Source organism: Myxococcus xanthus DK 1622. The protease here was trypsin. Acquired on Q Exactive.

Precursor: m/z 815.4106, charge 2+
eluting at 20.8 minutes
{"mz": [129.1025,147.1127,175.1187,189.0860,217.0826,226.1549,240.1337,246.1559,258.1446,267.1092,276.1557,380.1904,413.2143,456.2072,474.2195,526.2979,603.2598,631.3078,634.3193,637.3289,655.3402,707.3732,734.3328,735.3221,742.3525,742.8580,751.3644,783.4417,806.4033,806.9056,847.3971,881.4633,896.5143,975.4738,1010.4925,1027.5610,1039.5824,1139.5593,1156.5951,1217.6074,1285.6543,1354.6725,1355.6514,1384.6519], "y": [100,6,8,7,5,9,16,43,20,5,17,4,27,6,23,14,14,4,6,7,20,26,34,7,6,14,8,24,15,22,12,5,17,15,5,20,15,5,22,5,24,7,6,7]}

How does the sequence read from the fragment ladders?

At charge 2+, a precursor m/z of 815.4106 gives a neutral mass of 1628.807 Da.

y ladder as read from the C-terminus, with water plus a proton (19.018) as the base:
y1 147.1127: +128.0949 = K
y2 276.1557: +129.0430 = E
y3 413.2143: +137.0586 = H
y4 526.2979: +113.0836 = L/I
y5 655.3402: +129.0423 = E
y6 783.4417: +128.1015 = K
y7 896.5143: +113.0726 = L/I
y8 1027.5610: +131.0467 = M
y9 1156.5951: +129.0341 = E
y10 1285.6543: +129.0592 = E
Gap from the last y ion to MH+: 344.16 = a stretch of undetermined residues

b-ion ladder, read starting at the N-terminus, from a single proton (1.007):
b2 217.0826: +216.0753 = a gap that fits D + T, or E + S (order open)
b4 474.2195: +257.1369 = a gap that fits E + K, or R + T (order open)
b5 603.2598: +129.0403 = E
b7 847.3971: +244.1373 = a gap that fits F + P, or L/I + M (order open)
b8 975.4738: +128.0767 = K
b10 1217.6074: +242.1336 = a gap that fits E + L/I, or K + N (order open)
b11 1354.6725: +137.0651 = H
From the last b ion to the whole peptide (MH+, less water): 257.13 = a gap that fits A + W, or E + K, or R + T (order open)

b 217.0826 plus y 1285.6543 differs from the neutral mass plus two protons by 128.08 = K

These steps get as far as {216.0753}KEEMLKELHEK, leaving the gaps open. L is written for L/I.

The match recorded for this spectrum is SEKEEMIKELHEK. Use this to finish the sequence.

216.0753 Da is SE, whose residues add up to 216.075.
The peptide's calculated mass is 1628.808 Da.

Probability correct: 99%
Annotated peaks:
147.1127,y1+
276.1557,y2+
413.2143,y3+
526.2979,y4+
655.3402,y5+
783.4417,y6+
896.5143,y7+
1027.5610,y8+
1156.5951,y9+
1285.6543,y10+
707.3732,y11++
217.0826,b2+
474.2195,b4+
603.2598,b5+
847.3971,b7+
975.4738,b8+
1217.6074,b10+
1354.6725,b11+
742.3525,b12++
129.1025,y1-H2O+
258.1446,y2-H2O+
637.3289,y5-H2O+
1139.5593,y9-NH3+
634.3193,y10-H2O++
456.2072,b4-H2O+
189.0860,a2+
806.4033,precursor-H2O++
806.9056,precursor-NH3++
267.1092,int(HE)
380.1904,int(ELH)